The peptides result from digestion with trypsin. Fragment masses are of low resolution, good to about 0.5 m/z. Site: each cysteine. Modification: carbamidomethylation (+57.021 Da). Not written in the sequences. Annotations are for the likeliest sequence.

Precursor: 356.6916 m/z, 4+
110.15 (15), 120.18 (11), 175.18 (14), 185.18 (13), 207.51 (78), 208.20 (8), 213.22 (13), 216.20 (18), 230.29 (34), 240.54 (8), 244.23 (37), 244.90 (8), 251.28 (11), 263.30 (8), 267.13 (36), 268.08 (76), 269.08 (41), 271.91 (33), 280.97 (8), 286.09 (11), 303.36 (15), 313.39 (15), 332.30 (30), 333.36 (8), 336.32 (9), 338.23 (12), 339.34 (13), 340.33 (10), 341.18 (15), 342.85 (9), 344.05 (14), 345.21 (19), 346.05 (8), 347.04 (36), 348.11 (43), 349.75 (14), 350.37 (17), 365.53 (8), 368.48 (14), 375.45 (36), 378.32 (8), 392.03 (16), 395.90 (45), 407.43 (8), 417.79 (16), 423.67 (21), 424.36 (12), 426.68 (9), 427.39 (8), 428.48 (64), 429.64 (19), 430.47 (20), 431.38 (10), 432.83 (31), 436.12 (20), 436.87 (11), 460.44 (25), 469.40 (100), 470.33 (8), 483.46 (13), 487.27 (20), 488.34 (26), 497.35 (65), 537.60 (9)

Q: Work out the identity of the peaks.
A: immonium F at 120.18; y1 at 175.18; b4++ at 244.23; b2 at 251.28; y4++ at 280.97; y2 at 303.36; y5++ at 345.21; b6++ at 368.48; y6++ at 395.90; b7++ at 432.83; y7++ at 469.40; b4 at 487.27; b8++ at 497.35

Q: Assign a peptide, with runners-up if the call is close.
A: HIVHFTEEQKR - 0.99